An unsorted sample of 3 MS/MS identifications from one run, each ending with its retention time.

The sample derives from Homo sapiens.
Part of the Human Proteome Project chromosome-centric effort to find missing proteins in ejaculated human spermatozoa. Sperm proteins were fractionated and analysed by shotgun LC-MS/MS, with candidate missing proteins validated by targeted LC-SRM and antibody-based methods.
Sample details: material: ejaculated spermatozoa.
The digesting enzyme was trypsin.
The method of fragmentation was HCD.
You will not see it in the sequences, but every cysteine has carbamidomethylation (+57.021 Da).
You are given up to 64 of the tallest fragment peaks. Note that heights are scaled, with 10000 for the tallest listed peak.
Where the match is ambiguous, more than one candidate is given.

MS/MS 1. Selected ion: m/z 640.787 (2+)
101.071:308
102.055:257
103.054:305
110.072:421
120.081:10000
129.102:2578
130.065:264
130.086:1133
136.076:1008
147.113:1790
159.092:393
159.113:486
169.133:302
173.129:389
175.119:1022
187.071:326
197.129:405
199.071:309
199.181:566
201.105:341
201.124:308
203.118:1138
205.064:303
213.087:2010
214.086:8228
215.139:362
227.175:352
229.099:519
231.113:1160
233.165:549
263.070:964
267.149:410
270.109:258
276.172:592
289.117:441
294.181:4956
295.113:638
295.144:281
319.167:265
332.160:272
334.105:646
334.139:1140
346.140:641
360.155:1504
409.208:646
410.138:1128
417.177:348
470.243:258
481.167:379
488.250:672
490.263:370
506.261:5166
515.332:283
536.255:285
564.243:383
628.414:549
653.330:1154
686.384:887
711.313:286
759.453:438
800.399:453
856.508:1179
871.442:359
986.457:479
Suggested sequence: FM(ox)DAFFPDFK
P(correct): 0.99
Matched peaks:
101.071:308 ?
102.055:257 ?
103.054:305 ?
110.072:421 ?
120.081:10000 F immonium
129.102:2578 y1-H2O
130.065:264 ?
130.086:1133 y1-NH3
136.076:1008 ?
147.113:1790 y1
159.092:393 ?
159.113:486 ?
169.133:302 ?
173.129:389 ?
175.119:1022 ?
187.071:326 int. DA
197.129:405 ?
199.071:309 ?
199.181:566 ?
201.105:341 ?
201.124:308 ?
203.118:1138 ?
205.064:303 ?
213.087:2010 int. PD
214.086:8228 ?
215.139:362 ?
227.175:352 ?
229.099:519 ?
231.113:1160 b2-CH4SO
233.165:549 ?
263.070:964 int. M(ox)D
267.149:410 int. FF-CO
270.109:258 ?
276.172:592 y2-H2O
289.117:441 ?
294.181:4956 y2
295.113:638 b2
295.144:281 int. FF
319.167:265 ?
332.160:272 ?
334.105:646 int. M(ox)DA
334.139:1140 int. DAF
346.140:641 b3-CH4SO
360.155:1504 int. FPD
409.208:646 y3
410.138:1128 b3
417.177:348 b4-CH4SO
470.243:258 ?
481.167:379 ?
488.250:672 y4-H2O
490.263:370 ?
506.261:5166 y4
515.332:283 ?
536.255:285 ?
564.243:383 b5-CH4SO
628.414:549 ?
653.330:1154 y5
686.384:887 ?
711.313:286 b6-CH4SO
759.453:438 ?
800.399:453 y6
856.508:1179 ?
871.442:359 y7
986.457:479 y8
RT (min): 49.8

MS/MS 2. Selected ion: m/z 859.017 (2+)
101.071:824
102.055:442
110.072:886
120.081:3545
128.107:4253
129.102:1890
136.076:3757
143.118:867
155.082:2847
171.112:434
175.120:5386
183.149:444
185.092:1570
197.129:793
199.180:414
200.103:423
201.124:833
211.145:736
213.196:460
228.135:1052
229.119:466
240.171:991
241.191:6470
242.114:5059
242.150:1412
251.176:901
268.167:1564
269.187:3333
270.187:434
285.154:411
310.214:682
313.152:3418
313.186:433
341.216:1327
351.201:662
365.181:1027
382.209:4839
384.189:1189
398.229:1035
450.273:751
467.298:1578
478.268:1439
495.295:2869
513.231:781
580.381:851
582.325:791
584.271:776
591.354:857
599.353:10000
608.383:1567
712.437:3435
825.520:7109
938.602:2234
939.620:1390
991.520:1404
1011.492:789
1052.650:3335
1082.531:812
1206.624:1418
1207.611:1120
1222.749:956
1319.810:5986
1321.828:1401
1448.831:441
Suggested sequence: (ac)-ILEPGLNILIPVLDR
P(correct): 0.99
Matched peaks:
101.071:824 ?
102.055:442 E immonium
110.072:886 ?
120.081:3545 ?
128.107:4253 a1
129.102:1890 ?
136.076:3757 ?
143.118:867 int. GL-CO
155.082:2847 int. PG
171.112:434 int. GL
175.120:5386 y1
183.149:444 int. IP-CO
185.092:1570 ?
197.129:793 int. PV
199.180:414 ?
200.103:423 ?
201.124:833 int. LD-CO
211.145:736 int. IP
213.196:460 ?
228.135:1052 int. LN
229.119:466 int. LD
240.171:991 ?
241.191:6470 a2
242.114:5059 ?
242.150:1412 ?
251.176:901 b2-H2O
268.167:1564 int. PGL
269.187:3333 b2
270.187:434 ?
285.154:411 int. GLN
310.214:682 int. IPV
313.152:3418 ?
313.186:433 ?
341.216:1327 int. LNI
351.201:662 ?
365.181:1027 ?
382.209:4839 int. PGLN
384.189:1189 ?
398.229:1035 b3
450.273:751 ?
467.298:1578 ?
478.268:1439 ?
495.295:2869 int. PGLNI
513.231:781 ?
580.381:851 ?
582.325:791 y5-NH3
584.271:776 ?
591.354:857 ?
599.353:10000 y5
608.383:1567 ?
712.437:3435 y6
825.520:7109 y7
938.602:2234 y8
939.620:1390 ?
991.520:1404 ?
1011.492:789 ?
1052.650:3335 y9
1082.531:812 ?
1206.624:1418 ?
1207.611:1120 ?
1222.749:956 y11
1319.810:5986 y12
1321.828:1401 ?
1448.831:441 ?
RT (min): 75.9

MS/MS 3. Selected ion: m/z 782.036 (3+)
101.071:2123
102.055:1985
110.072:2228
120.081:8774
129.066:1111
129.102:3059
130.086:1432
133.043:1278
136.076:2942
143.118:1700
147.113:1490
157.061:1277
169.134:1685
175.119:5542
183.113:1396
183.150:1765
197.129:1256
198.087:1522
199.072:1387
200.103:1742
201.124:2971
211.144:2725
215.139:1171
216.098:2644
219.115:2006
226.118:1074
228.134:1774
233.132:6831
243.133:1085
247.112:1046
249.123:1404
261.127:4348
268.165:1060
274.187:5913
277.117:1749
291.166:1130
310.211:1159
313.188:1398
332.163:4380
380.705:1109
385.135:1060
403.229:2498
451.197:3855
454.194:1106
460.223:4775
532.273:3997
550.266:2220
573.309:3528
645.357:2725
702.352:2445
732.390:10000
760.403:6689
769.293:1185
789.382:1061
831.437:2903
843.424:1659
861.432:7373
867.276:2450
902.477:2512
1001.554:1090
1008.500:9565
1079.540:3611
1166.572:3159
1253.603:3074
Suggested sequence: M(ox)IAQIESSSQSSAFESLEEVR
P(correct): 0.99
Matched peaks:
101.071:2123 Q immonium
102.055:1985 E immonium
110.072:2228 ?
120.081:8774 F immonium
129.066:1111 ?
129.102:3059 ?
130.086:1432 ?
133.043:1278 ?
136.076:2942 ?
143.118:1700 ?
147.113:1490 ?
157.061:1277 ?
169.134:1685 ?
175.119:5542 y1
183.113:1396 int. SL-H2O
183.150:1765 ?
197.129:1256 b2-CH4SO
198.087:1522 int. SQ-H2O
199.072:1387 ?
200.103:1742 int. AQ
201.124:2971 int. SL
211.144:2725 ?
215.139:1171 int. IE-CO
216.098:2644 int. SQ
219.115:2006 int. AF
226.118:1074 ?
228.134:1774 ?
233.132:6831 a2
243.133:1085 int. IE
247.112:1046 ?
249.123:1404 int. FE-CO
261.127:4348 b2
268.165:1060 b3-CH4SO
274.187:5913 y2
277.117:1749 int. FE
291.166:1130 ?
310.211:1159 ?
313.188:1398 int. IAQ
332.163:4380 b3
380.705:1109 ?
385.135:1060 ?
403.229:2498 y3
451.197:3855 ?
454.194:1106 ?
460.223:4775 b4
532.273:3997 y4
550.266:2220 ?
573.309:3528 b5
645.357:2725 y5
702.352:2445 b6
732.390:10000 y6
760.403:6689 ?
769.293:1185 ?
789.382:1061 b7
831.437:2903 ?
843.424:1659 y7-H2O
861.432:7373 y7
867.276:2450 ?
902.477:2512 ?
1001.554:1090 ?
1008.500:9565 y8
1079.540:3611 y9
1166.572:3159 y10
1253.603:3074 y11
RT (min): 43.4